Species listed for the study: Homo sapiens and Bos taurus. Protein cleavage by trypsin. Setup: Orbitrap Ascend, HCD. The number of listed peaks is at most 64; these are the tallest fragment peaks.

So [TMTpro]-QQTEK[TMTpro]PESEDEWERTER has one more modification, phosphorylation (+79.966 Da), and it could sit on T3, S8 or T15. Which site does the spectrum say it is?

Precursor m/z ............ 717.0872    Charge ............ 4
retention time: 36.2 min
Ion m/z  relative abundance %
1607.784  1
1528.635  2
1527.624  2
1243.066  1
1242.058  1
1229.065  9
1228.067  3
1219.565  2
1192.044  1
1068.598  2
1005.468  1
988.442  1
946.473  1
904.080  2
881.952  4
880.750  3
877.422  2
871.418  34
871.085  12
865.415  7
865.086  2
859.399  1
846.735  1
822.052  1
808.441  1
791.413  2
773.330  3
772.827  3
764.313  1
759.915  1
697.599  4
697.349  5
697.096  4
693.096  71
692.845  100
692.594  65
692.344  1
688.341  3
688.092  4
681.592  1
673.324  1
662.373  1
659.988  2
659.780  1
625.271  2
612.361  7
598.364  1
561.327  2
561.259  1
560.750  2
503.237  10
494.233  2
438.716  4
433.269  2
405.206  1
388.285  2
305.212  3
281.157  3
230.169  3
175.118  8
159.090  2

The modification is assigned to S8: [TMTpro]-QQTEK[TMTpro]PES[Phospho]EDEWERTER. The ion evidence from b_5(2+) at 612.361, b_3 at 662.373 and b_4 at 791.413 matches a modified S8 and not a modification on T3. With the modification on S8 there is a fit to y_4(2+) at 281.157, y_6(2+) at 438.716 and y_7(2+) at 503.237; with it on T15 there is not.

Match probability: 0.99
Fragment assignments: 175.118 [y_1]; 405.206 [y_3]; 281.157 [y_4(2+)]; 438.716 [y_6(2+)]; 1005.468 [y_7]; 503.237 [y_7(2+)]; 560.750 [y_8(2+)]; 625.271 [y_9(2+)]; 433.269 [b_1]; 561.327 [b_2]; 662.373 [b_3]; 791.413 [b_4]; 612.361 [b_5(2+)]; 673.324 [y_5-NH3]; 859.399 [y_6-NH3]; 988.442 [y_7-NH3]; 494.233 [y_7-H2O(2+)]; 659.780 [y_10-H3PO4(2+)]; 772.827 [y_12-H3PO4(2+)]; 759.915 [b_8-H3PO4(2+)]; 881.952 [b_10-H3PO4(2+)]; 946.473 [b_11-H3PO4(2+)]; 692.594 [prec-H3PO4(4+)]; 159.090 [imm. W]; 305.212 [intact tag]; 692.845 [prec-H3PO4(4+) iso1]; 693.096 [prec-H3PO4(4+) iso2]; 773.330 [y_12-H3PO4(2+) iso1]